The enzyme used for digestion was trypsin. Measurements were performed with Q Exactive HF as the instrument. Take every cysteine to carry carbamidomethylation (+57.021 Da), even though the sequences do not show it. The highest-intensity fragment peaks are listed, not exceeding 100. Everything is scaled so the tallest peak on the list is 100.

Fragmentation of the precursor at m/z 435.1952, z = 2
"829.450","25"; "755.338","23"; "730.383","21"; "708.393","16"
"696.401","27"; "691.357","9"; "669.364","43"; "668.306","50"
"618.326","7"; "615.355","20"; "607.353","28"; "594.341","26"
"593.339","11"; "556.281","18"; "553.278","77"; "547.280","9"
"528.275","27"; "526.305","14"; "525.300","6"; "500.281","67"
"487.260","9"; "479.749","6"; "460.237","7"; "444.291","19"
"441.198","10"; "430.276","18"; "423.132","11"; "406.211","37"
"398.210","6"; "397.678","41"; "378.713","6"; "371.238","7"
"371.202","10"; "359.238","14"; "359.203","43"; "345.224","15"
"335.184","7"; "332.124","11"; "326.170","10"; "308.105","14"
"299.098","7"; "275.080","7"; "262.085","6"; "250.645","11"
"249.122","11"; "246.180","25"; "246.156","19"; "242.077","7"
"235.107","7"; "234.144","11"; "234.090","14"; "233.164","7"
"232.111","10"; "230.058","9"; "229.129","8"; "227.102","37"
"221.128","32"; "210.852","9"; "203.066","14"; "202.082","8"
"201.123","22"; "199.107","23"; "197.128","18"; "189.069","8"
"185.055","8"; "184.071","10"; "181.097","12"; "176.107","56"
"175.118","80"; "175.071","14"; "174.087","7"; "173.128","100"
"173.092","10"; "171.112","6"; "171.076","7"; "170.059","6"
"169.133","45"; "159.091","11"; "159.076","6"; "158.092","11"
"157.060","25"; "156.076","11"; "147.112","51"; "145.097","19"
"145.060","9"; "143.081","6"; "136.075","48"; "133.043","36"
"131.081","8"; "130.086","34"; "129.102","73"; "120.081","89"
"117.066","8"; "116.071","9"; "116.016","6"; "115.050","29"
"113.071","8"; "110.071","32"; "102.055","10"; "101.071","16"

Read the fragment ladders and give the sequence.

From precursor m/z 435.1952 and charge 2+, the neutral mass comes to 868.376 Da.

y-ion series, C-terminus onward, starting at 19.018 (water plus a proton):
y1 147.112: +128.094 = K
y2 246.180: +99.068 = V
y3 406.211: +160.031 = C(+57.02)
y4 553.278: +147.067 = F
y5 668.306: +115.028 = D
y6 755.338: +87.032 = S
MH+ exceeds the last y ion by 114.05, corresponding to maybe N, or G + G

The b-ion series, read from the N-terminus, with a start of 1.007 (one proton):
b? 115.050: +114.043 = maybe N, or G + G
b? 202.082: +87.032 = S

Result: [gap 114.043]SDFCVK, incomplete where a mass is shown.

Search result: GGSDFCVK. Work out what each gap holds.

114.043 = GG (calculated 114.043)
The whole peptide comes to 868.375 Da, against 868.376 measured.

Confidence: confident, 99%
Identified fragments:
120.081,imm F
553.278,y(4)
129.102,y(1)-H2O
147.112,y(1)
668.306,y(5)
397.678,y(7)-H2O++
406.211,y(3)
133.043,imm C(cam)
130.086,y(1)-NH3
115.050,b(2)
246.180,y(2)
755.338,y(6)
423.132,int. DFC
184.071,b(3)-H2O
202.082,b(3)
299.098,b(4)-H2O
174.087,a(3)